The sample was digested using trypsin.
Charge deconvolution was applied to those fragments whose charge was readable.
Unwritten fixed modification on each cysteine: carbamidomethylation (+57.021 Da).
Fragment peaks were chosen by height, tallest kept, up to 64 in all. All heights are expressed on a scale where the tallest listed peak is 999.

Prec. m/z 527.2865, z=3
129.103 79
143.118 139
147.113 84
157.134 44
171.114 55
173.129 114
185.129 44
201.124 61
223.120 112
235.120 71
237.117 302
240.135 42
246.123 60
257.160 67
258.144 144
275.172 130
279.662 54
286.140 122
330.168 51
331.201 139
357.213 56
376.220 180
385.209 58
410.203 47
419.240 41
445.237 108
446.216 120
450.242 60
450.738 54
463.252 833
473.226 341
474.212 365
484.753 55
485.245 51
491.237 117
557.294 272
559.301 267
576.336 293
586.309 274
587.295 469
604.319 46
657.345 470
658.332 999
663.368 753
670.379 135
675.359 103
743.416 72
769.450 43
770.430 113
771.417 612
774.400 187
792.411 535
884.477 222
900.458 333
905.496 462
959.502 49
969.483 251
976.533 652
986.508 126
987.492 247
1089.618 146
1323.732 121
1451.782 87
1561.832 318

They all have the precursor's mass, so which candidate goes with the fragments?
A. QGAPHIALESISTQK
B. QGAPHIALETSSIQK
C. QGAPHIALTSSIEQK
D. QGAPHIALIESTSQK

Answer: A
For the b and y ions, the match counts are 17 for A, 13 for B, 12 for C and 14 for D.

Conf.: 99%
Fragment assignments: 658.332 b7-NH3; 463.252 y4; 663.368 y6; 976.533 y9; 771.417 b8-NH3; 792.411 y7; 657.345 b7-H2O; 587.295 b6-NH3; 905.496 y8; 474.212 b5-NH3; 473.226 b5-H2O; 900.458 b9-NH3; 237.117 b5-H2O++; 576.336 y5; 586.309 b6-H2O; 559.301 b11++; 987.492 b10-NH3; 774.400 y7-H2O; 376.220 y3; 1089.618 y10; 258.144 y2-NH3; 275.172 y2; 986.508 b10-H2O; 1323.732 y12; 491.237 b5; 173.129 internal SI-CO; 770.430 b8-H2O; 445.237 y4-H2O; 675.359 b7; 1451.782 y14; 147.113 y1; 129.103 y1-H2O; 235.120 internal PH; 257.160 y2-H2O; 201.124 internal SI; 450.242 b9-H2O++; 246.123 b5++; 450.738 b9-NH3++; 330.168 internal LES; 959.502 y9-NH3; 604.319 b6; 157.134 internal IA-CO; 185.129 internal IA; 419.240 internal APHI